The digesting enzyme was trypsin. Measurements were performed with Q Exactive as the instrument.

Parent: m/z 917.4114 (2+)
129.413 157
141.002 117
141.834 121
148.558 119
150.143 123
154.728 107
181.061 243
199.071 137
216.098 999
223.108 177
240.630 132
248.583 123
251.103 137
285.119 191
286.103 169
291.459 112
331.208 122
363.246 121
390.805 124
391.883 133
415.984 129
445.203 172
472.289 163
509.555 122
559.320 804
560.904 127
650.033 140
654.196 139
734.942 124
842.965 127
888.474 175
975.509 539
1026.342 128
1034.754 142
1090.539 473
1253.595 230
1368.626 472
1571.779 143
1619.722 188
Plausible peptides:
1. SQSYDYDSTLDSPTVR (prob. 0.99)
Mods: none; Formula: C77H116N20O32; Theoretical neutral mass: 1832.8065 Da; Matched intensity: 57%; Backbone bonds with an ion: 8 of 15; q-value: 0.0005; Residues whose order the peaks leave open: S1-Q2, S3-Y4, T9-D11, P13-R16
Annotation:
129.413 157 ?
141.002 117 ?
141.834 121 ?
148.558 119 ?
150.143 123 ?
154.728 107 ?
181.061 243 ?
199.071 137 b2-NH3
216.098 999 b2
223.108 177 int(SY-CO)
240.630 132 ?
248.583 123 ?
251.103 137 int(SY)
285.119 191 b3-H2O
286.103 169 b3-NH3
291.459 112 ?
331.208 122 ?
363.246 121 ?
390.805 124 ?
391.883 133 ?
415.984 129 ?
445.203 172 ?
472.289 163 y4
509.555 122 ?
559.320 804 y5
560.904 127 ?
650.033 140 ?
654.196 139 ?
734.942 124 ?
842.965 127 ?
888.474 175 y8
975.509 539 y9
1026.342 128 ?
1034.754 142 ?
1090.539 473 y10
1253.595 230 y11
1368.626 472 y12
1571.779 143 ?
1619.722 188 ?